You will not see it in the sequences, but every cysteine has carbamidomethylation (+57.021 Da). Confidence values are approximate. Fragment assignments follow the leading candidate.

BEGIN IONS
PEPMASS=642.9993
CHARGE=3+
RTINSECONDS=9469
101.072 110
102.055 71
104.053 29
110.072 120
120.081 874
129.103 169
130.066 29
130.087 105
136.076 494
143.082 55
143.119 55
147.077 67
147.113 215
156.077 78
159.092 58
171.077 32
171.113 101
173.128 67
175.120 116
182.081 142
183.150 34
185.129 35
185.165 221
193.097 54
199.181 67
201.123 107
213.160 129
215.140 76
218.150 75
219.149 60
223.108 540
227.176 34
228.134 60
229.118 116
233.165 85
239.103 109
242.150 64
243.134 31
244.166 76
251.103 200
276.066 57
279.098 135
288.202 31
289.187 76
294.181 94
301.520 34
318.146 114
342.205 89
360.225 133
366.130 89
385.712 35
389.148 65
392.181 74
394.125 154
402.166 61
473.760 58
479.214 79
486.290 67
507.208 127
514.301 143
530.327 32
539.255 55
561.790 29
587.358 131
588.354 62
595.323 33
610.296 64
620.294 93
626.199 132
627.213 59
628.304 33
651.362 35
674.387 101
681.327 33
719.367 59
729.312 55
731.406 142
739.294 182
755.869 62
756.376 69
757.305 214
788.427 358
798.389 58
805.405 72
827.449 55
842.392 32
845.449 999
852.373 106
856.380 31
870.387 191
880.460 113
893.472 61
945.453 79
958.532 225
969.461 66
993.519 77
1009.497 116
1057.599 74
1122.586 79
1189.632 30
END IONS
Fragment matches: 129.10: y1-H2O | 130.09: y1-NH3 | 136.08: imm. Y | 143.08: internal AA | 143.12: internal IG-CO | 147.11: y1 | 171.11: internal IG | 185.13: internal LA | 185.17: internal IV-CO | 199.18: internal LI-CO | 201.12: y2-NH3 | 213.16: internal IV | 218.15: y2 | 223.11: a2 | 227.18: internal LI | 228.13: internal IGG | 229.12: internal DL | 242.15: internal GLA | 251.10: b2 | 279.10: internal YD | 289.19: y3 | 294.18: y7 2+ | 342.21: internal DLI | 360.23: y4 | 366.13: b3 | 385.71: y10-H2O 2+ | 392.18: internal YDL | 394.13: internal DYD | 507.21: internal DYDL | 530.33: y6 | 674.39: y8 | 729.31: a6 | 731.41: y9 | 739.29: b6-H2O | 757.31: b6 | 788.43: y10 | 842.39: a7 | 845.45: y11 | 852.37: b7-H2O | 870.39: b7 | 958.53: y12 | 969.46: b8 | 1057.60: y13
First choice: SYDYDLIVIGGGSGGLAAAK
Match confidence: near certain
Formula: C86H135N21O29
Precursor error: +1.4 ppm
Matched intensity: 58%
Cleavages seen: 15 of 19
Source protein: Thioredoxin reductase 1, cytoplasmic (TXNRD1, A0A8V0Y695)
Protein positions: 43-62
Organism: Gallus gallus
Neutral mass: 1925.976 Da
Cleavage: one end was not made by the enzyme

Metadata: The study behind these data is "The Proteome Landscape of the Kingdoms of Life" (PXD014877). Digest: trypsin. Fragment spectra were generated by HCD and measured on Q Exactive.